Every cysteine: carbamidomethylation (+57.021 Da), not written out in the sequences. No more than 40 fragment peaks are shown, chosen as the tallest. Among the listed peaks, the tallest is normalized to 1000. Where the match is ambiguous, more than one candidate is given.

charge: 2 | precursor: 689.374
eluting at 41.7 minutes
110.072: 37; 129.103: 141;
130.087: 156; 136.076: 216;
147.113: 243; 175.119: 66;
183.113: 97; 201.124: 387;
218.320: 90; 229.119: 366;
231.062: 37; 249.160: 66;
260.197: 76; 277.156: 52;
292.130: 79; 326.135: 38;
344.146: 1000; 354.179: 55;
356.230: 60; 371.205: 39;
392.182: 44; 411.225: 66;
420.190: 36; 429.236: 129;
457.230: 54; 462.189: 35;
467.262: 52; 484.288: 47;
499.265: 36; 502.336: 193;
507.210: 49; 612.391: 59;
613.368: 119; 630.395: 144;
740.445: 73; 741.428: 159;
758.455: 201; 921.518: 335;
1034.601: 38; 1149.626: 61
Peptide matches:
* LDDLYQQK(gg)IK (confidence 0.99)
Molecular formula: C61H100N16O20
Explained intensity: 88%
Cleavages seen: 8 of 9
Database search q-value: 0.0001
Protein: Kinetochore protein NDC80 homolog (NDC80, O14777)
Protein's organism: Homo sapiens
Observed mass: 1376.733 Da
Order not shown by the fragments: L1-D2
Marked peaks:
  147.11 y1 +K
  260.20 y2 +I
  502.34 y3 +K(gg)
  630.40 y4 +Q
  758.46 y5 +Q
  921.52 y6 +Y
  1034.60 y7 +L
  1149.63 y8 +D
  229.12 b2 +LD
  344.15 b3 +D
  457.23 b4 +L
  129.10 y1-H2O
  130.09 y1-NH3
  613.37 y4-NH3
  741.43 y5-NH3
  326.14 b3-H2O
  201.12 a2
  429.24 a4
  231.06 int DD
  249.16 int LY-CO
  277.16 int LY
  292.13 int YQ
  356.23 int K(gg)I
  371.21 int QK(gg)
  392.18 int DLY
  420.19 int YQQ
  484.29 int QK(gg)I
  499.27 int QQK(gg)
  507.21 int DDLY
  136.08 Y immonium

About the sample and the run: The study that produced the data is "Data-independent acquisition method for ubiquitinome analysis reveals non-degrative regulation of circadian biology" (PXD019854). The specimen is from Homo sapiens. Lysis in SDC buffer, reduction/alkylation, trypsin/LysC digestion; basic reversed-phase fractionation into 96 fractions concatenated into pools; K-ε-GG antibody diGly enrichment; nanoLC (50 cm C18) on Q Exactive HF-X, DDA Top12 HCD for library. Sample details: strain: U2OS; material: cells; treatment: MG132 (proteasome inhibitor); dose: 10 µM; time: 4 h; medium: DMEM with 10% fetal bovine serum; extract: diGly (K-ε-GG) antibody enrichment; fraction: pool P1. The sample was digested using trypsin. Peptides were fragmented with HCD.